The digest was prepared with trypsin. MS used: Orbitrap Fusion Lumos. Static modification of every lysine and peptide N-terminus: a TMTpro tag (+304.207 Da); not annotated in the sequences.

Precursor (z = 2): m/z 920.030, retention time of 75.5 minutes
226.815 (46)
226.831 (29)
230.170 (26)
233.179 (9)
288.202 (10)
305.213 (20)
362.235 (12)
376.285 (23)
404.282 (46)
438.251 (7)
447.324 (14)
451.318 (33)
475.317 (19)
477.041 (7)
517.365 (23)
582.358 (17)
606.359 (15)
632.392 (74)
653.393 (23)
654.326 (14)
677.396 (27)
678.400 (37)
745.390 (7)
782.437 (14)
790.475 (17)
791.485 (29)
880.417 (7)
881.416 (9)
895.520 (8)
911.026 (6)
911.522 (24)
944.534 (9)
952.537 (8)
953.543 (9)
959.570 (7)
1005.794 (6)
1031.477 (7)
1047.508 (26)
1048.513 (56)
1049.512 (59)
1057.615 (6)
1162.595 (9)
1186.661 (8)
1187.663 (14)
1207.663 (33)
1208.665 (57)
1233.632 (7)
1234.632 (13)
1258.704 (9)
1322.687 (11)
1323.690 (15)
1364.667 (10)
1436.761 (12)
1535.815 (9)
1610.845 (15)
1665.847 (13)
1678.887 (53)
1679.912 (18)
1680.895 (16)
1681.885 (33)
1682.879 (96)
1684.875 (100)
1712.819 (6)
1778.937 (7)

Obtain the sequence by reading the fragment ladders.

Since the precursor at m/z 920.030 has charge 2+, its neutral mass is 1838.045 Da.

y ions, from the C-terminus, starting at water plus a proton (19.018):
y1 451.318: +432.300 = K(+304.21)
y2 582.358: +131.040 = M
y3 653.393: +71.035 = A
y4 782.437: +129.044 = E
y5 895.520: +113.083 = L/I
y6 952.537: +57.017 = G
y ion 1207.663: +255.126 = a gap that this step does not resolve
y ion 1322.687: +115.024 = D
Subtracting the last y ion from MH+: 516.37 = a gap that could be L/I + V, after taking off the terminal +304.21

b series, read from the N-terminus, starting from a proton (1.007):
b1 404.282: +403.275 = V with the terminal +304.21
b2 517.365: +113.083 = L/I
b3 632.392: +115.027 = D
b ion 944.534: +312.142 = a gap that this step does not resolve
b ion 1057.615: +113.081 = L/I
b ion 1186.661: +129.046 = E
Going from the last b ion to the whole peptide (MH+ minus water): 634.38 = a gap that this step does not resolve

Combined: VLD<gap 255.126>GLEAMK. These steps give only the mass of each gap. L = Leu or Ile.

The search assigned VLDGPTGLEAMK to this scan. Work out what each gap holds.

255.126 Da is GPT, whose residues add up to 255.122.
The whole peptide comes to 1838.047 Da, against 1838.045 measured.

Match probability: 0.99
Peak assignments:
451.318,y1
582.358,y2
653.393,y3
782.437,y4
895.520,y5
952.537,y6
1207.663,y9
1322.687,y10
404.282,b1
517.365,b2
632.392,b3
944.534,b7
1057.615,b8
1186.661,b9
376.285,a1
911.026,precursor-H2O²⁺
911.522,precursor-NH3²⁺
305.213,cleaved tag
953.543,y6 isotope
1323.690,y10 isotope
Apparently also in the isolation window: GLMAIPAPESEYVR, charge 2, m/z 918.99; its peaks: b2 475.317, b3 606.359, b4 677.396, b5 790.475, y9 1047.508